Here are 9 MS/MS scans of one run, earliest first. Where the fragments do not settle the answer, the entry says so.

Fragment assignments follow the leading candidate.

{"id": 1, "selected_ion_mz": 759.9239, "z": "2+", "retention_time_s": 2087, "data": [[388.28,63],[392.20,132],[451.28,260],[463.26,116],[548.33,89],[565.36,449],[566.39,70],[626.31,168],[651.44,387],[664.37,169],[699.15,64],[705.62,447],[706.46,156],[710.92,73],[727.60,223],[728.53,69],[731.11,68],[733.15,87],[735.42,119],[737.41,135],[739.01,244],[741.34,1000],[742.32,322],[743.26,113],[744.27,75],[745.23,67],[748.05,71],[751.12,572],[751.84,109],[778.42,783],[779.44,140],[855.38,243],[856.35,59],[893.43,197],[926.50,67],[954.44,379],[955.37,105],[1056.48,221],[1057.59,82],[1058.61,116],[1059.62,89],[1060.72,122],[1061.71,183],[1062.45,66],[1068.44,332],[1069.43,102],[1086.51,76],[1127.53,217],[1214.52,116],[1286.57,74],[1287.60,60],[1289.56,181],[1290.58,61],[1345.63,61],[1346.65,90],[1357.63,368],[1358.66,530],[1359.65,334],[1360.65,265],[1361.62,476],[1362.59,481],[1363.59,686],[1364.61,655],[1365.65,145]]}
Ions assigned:
451.28 → y1+ +K(+304.21)
565.36 → y2+ +N
664.37 → y3+ +V
778.42 → y4+ +N
893.43 → y5+ +D
1056.48 → y6+ +Y
1127.53 → y7+ +A
392.20 → b1+ +(+304.21)-S
463.26 → b2+ +A
626.31 → b3+ +Y
741.34 → b4+ +D
855.38 → b5+ +N
954.44 → b6+ +V
1068.44 → b7+ +N
548.33 → y2-NH3+
926.50 → a6+
751.12 → precursor-H2O++
566.39 → y2+ M+1
742.32 → b4+ M+1
779.44 → y4+ M+1
856.35 → b5+ M+1
955.37 → b6+ M+1
1057.59 → y6+ M+1
1069.43 → b7+ M+1
Best match: (+304.21)-SAYDNVNK(+304.21)
How sure: high, 99%
Molecular formula: C54[13C]14H109N13[15N]4O21
Error: -0.2 ppm
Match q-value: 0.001
Protein match: Mitogen-activated protein kinase 1 (MAPK1, P28482)
Species: Homo sapiens

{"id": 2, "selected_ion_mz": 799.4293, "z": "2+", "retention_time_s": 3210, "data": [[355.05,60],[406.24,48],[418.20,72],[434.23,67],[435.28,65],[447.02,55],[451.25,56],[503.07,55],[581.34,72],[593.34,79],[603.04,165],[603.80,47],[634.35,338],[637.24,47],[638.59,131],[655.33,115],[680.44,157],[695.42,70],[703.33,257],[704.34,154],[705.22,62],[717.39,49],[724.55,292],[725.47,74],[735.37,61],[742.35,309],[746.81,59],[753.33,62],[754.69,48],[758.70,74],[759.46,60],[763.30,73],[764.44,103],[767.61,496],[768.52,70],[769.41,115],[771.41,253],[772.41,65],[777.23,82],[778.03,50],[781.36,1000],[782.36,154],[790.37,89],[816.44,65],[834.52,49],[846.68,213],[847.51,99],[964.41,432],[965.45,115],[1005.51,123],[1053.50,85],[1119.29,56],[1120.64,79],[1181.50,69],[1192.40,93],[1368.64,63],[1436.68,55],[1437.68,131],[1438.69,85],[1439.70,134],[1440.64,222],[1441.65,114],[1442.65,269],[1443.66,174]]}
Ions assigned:
593.34 → y5+
764.44 → y7+ +GN
964.41 → y9+ +SL
1192.40 → y11+ +LD
406.24 → b1+ +(+304.21)-T
634.35 → b3+ +LD
834.52 → b5+ +SL
1005.51 → b7+ +GN
703.33 → b4-H2O+
816.44 → b5-H2O+
790.37 → precursor-H2O++
704.34 → b4-H2O+ M+1
965.45 → y9+ M+1
Best match: (+304.21)-TLDSLGNPSAYR
How sure: low, 55%
Other possibilities: something else - low, 45%

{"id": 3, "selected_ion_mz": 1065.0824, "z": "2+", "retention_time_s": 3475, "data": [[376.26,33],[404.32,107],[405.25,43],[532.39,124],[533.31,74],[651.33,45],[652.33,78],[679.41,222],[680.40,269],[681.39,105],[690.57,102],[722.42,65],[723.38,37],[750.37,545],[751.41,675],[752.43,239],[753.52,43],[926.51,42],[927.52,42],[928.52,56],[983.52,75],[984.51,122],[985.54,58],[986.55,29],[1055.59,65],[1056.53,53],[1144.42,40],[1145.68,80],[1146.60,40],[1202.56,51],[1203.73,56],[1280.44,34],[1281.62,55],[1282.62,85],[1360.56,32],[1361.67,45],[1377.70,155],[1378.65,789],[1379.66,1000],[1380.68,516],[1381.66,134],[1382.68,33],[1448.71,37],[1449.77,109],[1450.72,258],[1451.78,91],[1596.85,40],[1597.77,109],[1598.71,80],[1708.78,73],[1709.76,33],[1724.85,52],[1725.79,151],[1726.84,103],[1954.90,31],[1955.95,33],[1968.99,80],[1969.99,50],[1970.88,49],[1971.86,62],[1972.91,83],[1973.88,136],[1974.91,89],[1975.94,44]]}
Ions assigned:
984.51 → y10+
1378.65 → y14+
1449.77 → y15+ +A
1596.85 → y16+ +F
1724.85 → y17+ +Q
404.32 → b1+ +(+304.21)-V
532.39 → b2+ +Q
679.41 → b3+ +F
750.37 → b4+ +A
1361.67 → y14-NH3+
926.51 → b6-H2O+
376.26 → a1+
651.33 → a3+
722.42 → a4+
985.54 → y10+ M+1
Best match: (+304.21)-VQFAPPEAGPGPSAQ(+0.98)TIR via the M+1 peak
How sure: medium, 80%
Other possibilities: (+304.21)-VQFAPPEAGPGPSAQTIR via the M+2 peak - very low, 10%; something else - very low, 10%
Protein match: Arrestin-C (ARR3, P36575)
Species: Homo sapiens

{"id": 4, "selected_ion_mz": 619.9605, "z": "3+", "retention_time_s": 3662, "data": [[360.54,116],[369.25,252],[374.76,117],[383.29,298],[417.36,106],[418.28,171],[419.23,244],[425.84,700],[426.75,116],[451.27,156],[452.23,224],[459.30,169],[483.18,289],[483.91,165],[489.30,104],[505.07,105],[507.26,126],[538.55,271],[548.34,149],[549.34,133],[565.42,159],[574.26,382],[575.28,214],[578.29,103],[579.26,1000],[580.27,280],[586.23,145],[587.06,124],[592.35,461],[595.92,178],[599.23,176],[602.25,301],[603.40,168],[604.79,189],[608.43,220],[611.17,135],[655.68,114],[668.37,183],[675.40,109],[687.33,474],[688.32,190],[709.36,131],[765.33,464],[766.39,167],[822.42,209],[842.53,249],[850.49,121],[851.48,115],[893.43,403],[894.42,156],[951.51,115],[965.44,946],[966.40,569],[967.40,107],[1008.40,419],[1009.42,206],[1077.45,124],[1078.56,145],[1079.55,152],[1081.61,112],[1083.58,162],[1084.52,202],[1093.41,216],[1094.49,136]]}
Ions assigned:
459.30 → y3+ +FHR
574.26 → y4+ +D
687.33 → y5+ +L
850.49 → y6+ +Y
425.84 → y6++
965.44 → y7+ +N(+0.98)
483.18 → y7++
1093.41 → y8+ +Q
419.23 → b1+ +(+304.21)-N
579.26 → b2+ +C(+57.02)
765.33 → b3+ +W
893.43 → b4+ +Q
1008.40 → b5+ +N(+0.98)
586.23 → b6++ +Y
842.53 → b10++
580.27 → b2+ M+1
688.32 → y5+ M+1
766.39 → b3+ M+1
894.42 → b4+ M+1
966.40 → y7+ M+1
1009.42 → b5+ M+1
1094.49 → y8+ M+1
Best match: (+304.21)-NC(+57.02)WQN(+0.98)YLDFHR
How sure: high, 99%
Molecular formula: C77[13C]7H117N21[15N]2O23S
Error: +0.4 ppm
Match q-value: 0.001
Protein match: Cytochrome c oxidase subunit 6B1 (COX6B1, P14854)
Species: Homo sapiens

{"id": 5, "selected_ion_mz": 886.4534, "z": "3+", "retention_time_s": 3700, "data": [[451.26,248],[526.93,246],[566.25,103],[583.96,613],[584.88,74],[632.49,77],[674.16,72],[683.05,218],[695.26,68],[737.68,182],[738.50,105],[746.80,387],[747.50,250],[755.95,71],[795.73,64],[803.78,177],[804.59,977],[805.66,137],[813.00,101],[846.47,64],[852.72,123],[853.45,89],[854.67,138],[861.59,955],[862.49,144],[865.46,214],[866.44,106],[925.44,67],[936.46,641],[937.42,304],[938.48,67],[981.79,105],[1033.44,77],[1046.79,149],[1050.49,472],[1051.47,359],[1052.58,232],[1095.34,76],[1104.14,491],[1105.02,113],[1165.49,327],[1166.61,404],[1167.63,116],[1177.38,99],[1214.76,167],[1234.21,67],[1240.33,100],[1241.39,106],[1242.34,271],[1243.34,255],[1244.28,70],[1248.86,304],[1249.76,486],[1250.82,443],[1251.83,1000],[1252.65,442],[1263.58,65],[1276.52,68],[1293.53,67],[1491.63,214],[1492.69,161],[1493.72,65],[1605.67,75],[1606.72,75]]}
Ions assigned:
451.26 → y3+ +FER
566.25 → y4+ +D
695.26 → y5+ +E
865.46 → y7+ +GL
936.46 → y8+ +A
1050.49 → y9+ +N
1165.49 → y10+ +N(+0.98)
1293.53 → y11+ +Q
1491.63 → y13+ +PT
746.80 → y13++
1605.67 → y14+ +N
526.93 → b3++ +(+304.21)-K(+304.21)WE
1166.61 → b4+ +N
583.96 → b4++
1263.58 → b5+ +P
632.49 → b5++
683.05 → b6++ +T
804.59 → b8++ +QN(+0.98)
861.59 → b9++ +N
925.44 → b11++ +AG
1046.79 → b13++ +LE
1104.14 → b14++ +D
1242.34 → b16++ +FE
1033.44 → y9-NH3+
1276.52 → y11-NH3+
852.72 → b9-H2O++
866.44 → y7+ M+1
937.42 → y8+ M+1
1051.47 → y9+ M+1
1167.63 → b4+ M+1
1492.69 → y13+ M+1
1606.72 → y14+ M+1
Best match: (+304.21)-K(+304.21)WENPTQN(+0.98)NAGLEDFER
How sure: medium, 80%
Other possibilities: (+304.21)-K(+304.21)WENPTQNN(+0.98)AGLEDFER - very low, 15%
Protein match: cAMP-dependent protein kinase catalytic subunit beta (PRKACB, P22694)
Species: Homo sapiens

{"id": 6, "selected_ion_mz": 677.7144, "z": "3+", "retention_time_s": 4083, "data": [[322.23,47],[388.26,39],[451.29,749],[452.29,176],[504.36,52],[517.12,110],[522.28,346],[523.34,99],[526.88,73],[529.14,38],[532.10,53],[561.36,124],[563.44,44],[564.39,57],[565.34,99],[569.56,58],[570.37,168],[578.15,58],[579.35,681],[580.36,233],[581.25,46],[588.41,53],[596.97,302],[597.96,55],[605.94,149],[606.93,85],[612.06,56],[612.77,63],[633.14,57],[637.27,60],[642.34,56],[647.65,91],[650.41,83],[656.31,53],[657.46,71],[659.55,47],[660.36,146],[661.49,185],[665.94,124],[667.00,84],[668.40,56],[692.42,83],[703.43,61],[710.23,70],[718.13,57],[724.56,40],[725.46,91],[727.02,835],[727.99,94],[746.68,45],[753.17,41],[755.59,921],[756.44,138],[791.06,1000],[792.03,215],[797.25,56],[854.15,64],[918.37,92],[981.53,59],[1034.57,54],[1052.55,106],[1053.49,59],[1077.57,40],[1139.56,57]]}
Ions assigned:
451.29 → y1+ +K(+304.21)
522.28 → y2+ +A
579.35 → y3+ +G
692.42 → y4+ +L
588.41 → b3+ +(+304.21)-LVA
703.43 → b4+ +D
981.53 → b6+ +N(+0.98)Y
1052.55 → b7+ +A
526.88 → b7++
1139.56 → b8+ +S
605.94 → b9++ +A
727.02 → b11++ +EL
755.59 → b12++ +G
791.06 → b13++ +A
504.36 → y2-H2O+
1034.57 → b7-H2O+
596.97 → b9-H2O++
661.49 → b10-H2O++
561.36 → y3-H2O+ or b8-H2O++
570.37 → b3-H2O+ or b8++
452.29 → y1+ M+1
523.34 → y2+ M+1
580.36 → y3+ M+1
1053.49 → b7+ M+1
Best match: (+304.21)-LVADN(+0.98)YASAELGAK(+304.21)
How sure: fairly high, 95%
Molecular formula: C78[13C]14H149N17[15N]4O29
Error: +1.6 ppm
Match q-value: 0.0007
Protein match: Retinol-binding protein 3 (RBP3, P10745)
Species: Homo sapiens

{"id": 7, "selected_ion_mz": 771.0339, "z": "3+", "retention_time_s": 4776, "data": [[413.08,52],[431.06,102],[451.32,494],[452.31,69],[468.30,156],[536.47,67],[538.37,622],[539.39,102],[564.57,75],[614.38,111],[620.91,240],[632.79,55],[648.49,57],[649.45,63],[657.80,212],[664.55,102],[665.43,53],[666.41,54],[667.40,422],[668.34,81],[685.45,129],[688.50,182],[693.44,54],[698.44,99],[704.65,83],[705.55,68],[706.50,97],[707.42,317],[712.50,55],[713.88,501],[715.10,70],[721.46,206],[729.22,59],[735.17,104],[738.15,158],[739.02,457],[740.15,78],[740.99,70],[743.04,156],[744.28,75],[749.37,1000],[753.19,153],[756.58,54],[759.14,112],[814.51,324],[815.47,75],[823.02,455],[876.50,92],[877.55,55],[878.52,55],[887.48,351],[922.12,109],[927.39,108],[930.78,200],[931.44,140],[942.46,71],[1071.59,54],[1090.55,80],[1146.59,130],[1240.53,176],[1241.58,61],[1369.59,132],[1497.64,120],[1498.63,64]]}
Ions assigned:
451.32 → y1+ +K(+304.21)
538.37 → y2+ +S
667.40 → y3+ +E
814.51 → y4+ +F
942.46 → y6+ +GA
1071.59 → y7+ +E
536.47 → y7++
468.30 → b1+ +(+304.21)-Y
729.22 → b4+ +GGM(+15.99)
876.50 → b5+ +F
1240.53 → b8+ +C(+47.98)NV
620.91 → b8++
1369.59 → b9+ +E
685.45 → b9++
713.88 → b10++ +G
1497.64 → b11+ +A
749.37 → b11++
823.02 → b12++ +F
887.48 → b13++ +E
930.78 → b14++ +S
649.45 → y3-H2O+
878.52 → b13-H2O++
452.31 → y1+ M+1
539.39 → y2+ M+1
668.34 → y3+ M+1
815.47 → y4+ M+1
877.55 → b5+ M+1
1241.58 → b8+ M+1
1498.63 → b11+ M+1
Best match: (+304.21)-YGGM(+15.99)FC(+47.98)NVEGAFESK(+304.21)
How sure: fairly high, 85%
Other possibilities: something else - very low, 15%
Molecular formula: C88[13C]14H153N19[15N]4O33S2
Error: +0.2 ppm
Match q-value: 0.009
Protein match: Isoform LCRMP-4 of Dihydropyrimidinase-related protein 3 (DPYSL3, Q14195-2)
Species: Homo sapiens

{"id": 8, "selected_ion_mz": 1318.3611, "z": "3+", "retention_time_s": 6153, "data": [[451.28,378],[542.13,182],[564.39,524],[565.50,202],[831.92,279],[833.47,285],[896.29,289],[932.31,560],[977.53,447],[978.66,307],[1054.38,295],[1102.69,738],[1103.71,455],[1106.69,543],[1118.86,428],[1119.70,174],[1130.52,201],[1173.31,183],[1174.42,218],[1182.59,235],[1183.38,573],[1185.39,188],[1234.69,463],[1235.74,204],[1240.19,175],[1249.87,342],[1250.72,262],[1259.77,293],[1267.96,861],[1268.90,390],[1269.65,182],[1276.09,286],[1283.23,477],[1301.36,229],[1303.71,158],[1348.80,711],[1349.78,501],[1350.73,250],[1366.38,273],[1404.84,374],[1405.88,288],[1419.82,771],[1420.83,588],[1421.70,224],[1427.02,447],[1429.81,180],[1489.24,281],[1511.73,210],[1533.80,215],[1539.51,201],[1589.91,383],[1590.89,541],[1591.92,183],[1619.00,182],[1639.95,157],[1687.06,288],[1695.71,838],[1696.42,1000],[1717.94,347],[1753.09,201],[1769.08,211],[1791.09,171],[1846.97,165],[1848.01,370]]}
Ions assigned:
451.28 → y1+ +K(+304.21)
564.39 → y2+ +L
977.53 → y6+
1106.69 → y7+ +E
1234.69 → y8+ +Q
1404.84 → y10+ +GL
1533.80 → y11+ +E
831.92 → y12++ +Q
1791.09 → y13+ +E
1054.38 → y17++
1118.86 → y18++ +E
1182.59 → y19++ +Q
1267.96 → y21++ +GI
1511.73 → y26++
833.47 → b6+
1102.69 → b9+ +VGI
1348.80 → b11+ +FV
1419.82 → b12+ +A
1589.91 → b14+ +GI
1717.94 → b15+ +Q
1846.97 → b16+ +E
1489.24 → b27++
1695.71 → b31++
565.50 → y2+ M+1
978.66 → y6+ M+1
1103.71 → b9+ M+1
1235.74 → y8+ M+1
1349.78 → b11+ M+1
1405.88 → y10+ M+1
1420.83 → b12+ M+1
Best match: (+304.21)-LAGGN(+0.98)DVGIFVAGIQEGTSAEQEGLQEGDQILK(+304.21)
How sure: fairly high, 90%
Molecular formula: C159[13C]14H280N40[15N]4O60
Error: +1.3 ppm
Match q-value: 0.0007
Protein match: Tight junction protein 2 (TJP2, Q9UDY2)
Species: Homo sapiens

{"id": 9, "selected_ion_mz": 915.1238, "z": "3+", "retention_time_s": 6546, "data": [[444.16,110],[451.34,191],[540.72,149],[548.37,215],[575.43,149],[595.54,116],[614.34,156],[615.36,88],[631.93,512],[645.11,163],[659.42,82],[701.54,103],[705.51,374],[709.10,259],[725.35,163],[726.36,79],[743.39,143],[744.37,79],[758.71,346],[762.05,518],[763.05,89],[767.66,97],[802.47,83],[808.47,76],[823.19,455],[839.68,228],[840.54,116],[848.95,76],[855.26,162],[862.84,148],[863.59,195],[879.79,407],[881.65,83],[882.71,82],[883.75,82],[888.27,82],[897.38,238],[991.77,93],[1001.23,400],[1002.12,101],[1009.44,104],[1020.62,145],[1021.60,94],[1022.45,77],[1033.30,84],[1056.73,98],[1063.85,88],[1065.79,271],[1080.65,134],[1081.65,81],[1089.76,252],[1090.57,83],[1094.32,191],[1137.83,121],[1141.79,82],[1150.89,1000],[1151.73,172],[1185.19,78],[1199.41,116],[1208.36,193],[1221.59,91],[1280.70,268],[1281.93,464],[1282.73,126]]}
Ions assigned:
444.16 → y3+ +DFY
614.34 → y5+ +GI
743.39 → y6+ +E
1221.59 → y10+
881.65 → b6+
1009.44 → b7+ +Q
1080.65 → b8+ +A
1280.70 → b10+ +SI
705.51 → b11++ +E
762.05 → b12++ +I
1001.23 → b16++
1065.79 → b17++ +E
1094.32 → b18++ +G
1150.89 → b19++ +I
1208.36 → b20++ +D
1281.93 → b21++ +F
725.35 → y6-H2O+
1056.73 → b17-H2O++
1141.79 → b19-H2O++
726.36 → y6-H2O+ M+1
744.37 → y6+ M+1
1081.65 → b8+ M+1
Best match: (+304.21)-TLSSSTQASIEIDSLYEGIDFY
How sure: fairly high, 90%
Molecular formula: C116[13C]7H188N24[15N]2O44
Error: +1.7 ppm
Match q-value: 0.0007
Protein match: Heat shock cognate 71 kDa protein (HSPA8, P11142)
Species: Homo sapiens

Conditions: The sample derives from Homo sapiens. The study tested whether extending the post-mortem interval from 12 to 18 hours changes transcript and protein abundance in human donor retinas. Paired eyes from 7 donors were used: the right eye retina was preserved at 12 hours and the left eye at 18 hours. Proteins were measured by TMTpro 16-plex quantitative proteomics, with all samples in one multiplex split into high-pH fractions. Sample details: material: retina (macular punch inferior to fovea); mixed in multiplex: post-mortem interval 12 h and 18 h, 7 donors; fraction: high pH fraction 23% acetonitrile. Digestion: trypsin. Acquired on Orbitrap Eclipse with CID. Fragment m/z values are accurate only to about 0.5.